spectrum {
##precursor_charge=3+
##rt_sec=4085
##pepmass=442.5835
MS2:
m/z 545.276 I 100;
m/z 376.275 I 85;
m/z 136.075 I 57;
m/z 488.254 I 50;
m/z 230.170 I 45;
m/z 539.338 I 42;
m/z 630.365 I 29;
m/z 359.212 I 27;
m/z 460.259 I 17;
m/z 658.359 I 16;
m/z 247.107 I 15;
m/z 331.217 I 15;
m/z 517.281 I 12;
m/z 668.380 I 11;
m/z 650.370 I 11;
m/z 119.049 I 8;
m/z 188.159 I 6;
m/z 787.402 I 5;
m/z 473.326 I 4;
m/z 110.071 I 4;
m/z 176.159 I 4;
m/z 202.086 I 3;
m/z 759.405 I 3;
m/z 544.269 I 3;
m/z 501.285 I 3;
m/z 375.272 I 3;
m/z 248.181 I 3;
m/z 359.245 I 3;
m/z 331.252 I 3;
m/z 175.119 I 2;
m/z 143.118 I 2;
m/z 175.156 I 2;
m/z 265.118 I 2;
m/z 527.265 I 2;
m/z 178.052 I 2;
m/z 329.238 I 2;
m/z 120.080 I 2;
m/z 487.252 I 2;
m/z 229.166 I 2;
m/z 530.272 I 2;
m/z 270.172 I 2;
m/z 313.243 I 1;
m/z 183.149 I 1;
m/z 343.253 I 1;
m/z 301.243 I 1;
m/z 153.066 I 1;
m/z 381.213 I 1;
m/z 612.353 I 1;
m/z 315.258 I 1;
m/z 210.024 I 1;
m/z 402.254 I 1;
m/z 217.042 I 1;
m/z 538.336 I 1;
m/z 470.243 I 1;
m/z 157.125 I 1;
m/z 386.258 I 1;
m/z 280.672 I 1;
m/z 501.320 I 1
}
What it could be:
  [TMT6plex]-EEGIEYK[TMT6plex] [confident]
Modifications: a TMT 6/10/11-plex tag on the N-terminus and a TMT 6/10/11-plex tag on K7; Chemical formula: C54[13C]8H98N10[15N]2O19; Theoretical neutral mass: 1324.7280 Da; Precursor error: +0.5 ppm; Explained intensity: 84%; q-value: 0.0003; Protein: Dihydrolipoyl dehydrogenase, mitochondrial (DLD, P09622); Location: 411-417; Taxon: Homo sapiens; Residues the ladder does not order: none
Fragment ions: 136.075: immonium Y, 230.170: cleaved tag, 270.172: y2 2+, 331.217: a1, 359.212: b1, 359.245: y1-NH3, 376.275: y1, 460.259: a2, 470.243: b2-H2O, 488.254: b2, 517.281: a3, 527.265: b3-H2O, 539.338: y2, 545.276: b3, 630.365: a4, 650.370: y3-H2O, 658.359: b4, 668.380: y3, 759.405: a5, 787.402: b5

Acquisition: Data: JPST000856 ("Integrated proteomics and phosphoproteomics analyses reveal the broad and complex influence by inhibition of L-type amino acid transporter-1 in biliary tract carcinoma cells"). Taxonomy: Homo sapiens. The sample: strain: KKU-213; material: biliary tract cancer cells; extract: whole proteome. Proteolytic enzyme: trypsin. Acquisition was done on Q Exactive.